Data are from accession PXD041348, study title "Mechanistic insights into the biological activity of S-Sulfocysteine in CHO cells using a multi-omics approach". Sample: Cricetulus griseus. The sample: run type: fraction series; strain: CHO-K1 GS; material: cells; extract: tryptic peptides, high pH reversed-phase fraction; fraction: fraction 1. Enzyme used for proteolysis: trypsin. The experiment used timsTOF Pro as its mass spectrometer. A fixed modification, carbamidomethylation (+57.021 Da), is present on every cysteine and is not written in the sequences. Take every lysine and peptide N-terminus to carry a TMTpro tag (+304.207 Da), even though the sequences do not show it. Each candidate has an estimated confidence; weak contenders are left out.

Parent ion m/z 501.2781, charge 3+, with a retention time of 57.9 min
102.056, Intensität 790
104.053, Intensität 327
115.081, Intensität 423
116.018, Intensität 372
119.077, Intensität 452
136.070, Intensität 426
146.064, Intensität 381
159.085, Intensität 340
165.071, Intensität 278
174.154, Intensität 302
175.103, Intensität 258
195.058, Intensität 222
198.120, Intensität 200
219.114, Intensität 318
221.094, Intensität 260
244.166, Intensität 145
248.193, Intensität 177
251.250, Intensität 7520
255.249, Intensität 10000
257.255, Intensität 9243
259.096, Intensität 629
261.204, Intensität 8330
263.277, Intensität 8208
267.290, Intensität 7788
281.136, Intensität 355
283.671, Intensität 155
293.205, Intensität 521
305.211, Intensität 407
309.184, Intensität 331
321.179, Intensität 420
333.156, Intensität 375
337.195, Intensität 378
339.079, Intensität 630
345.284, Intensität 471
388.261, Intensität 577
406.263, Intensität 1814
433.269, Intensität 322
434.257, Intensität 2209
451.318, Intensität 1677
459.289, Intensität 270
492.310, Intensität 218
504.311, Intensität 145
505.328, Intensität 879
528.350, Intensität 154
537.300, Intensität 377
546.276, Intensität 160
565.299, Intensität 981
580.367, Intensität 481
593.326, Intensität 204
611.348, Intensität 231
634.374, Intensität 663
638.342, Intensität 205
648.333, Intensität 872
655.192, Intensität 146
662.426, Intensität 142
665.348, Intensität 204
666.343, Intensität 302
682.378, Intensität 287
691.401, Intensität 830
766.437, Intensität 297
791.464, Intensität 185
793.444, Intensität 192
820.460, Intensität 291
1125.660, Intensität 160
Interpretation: TVEGEACK
Probability: 90%
Calculated monoisotopic mass: 1500.8103 Da
Precursor mass error: +1.4 ppm
Bonds covered: 7 of 7
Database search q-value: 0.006
Order not fixed by the main ion series: none
Annotated peaks: y1+ = 451.318, y2+ = 611.348, y3+ = 682.378, b1+ = 406.263, b2+ = 505.328, b3+ = 634.374, b4+ = 691.401, y3-NH3+ = 665.348, imm. E = 102.056, whole tag = 305.211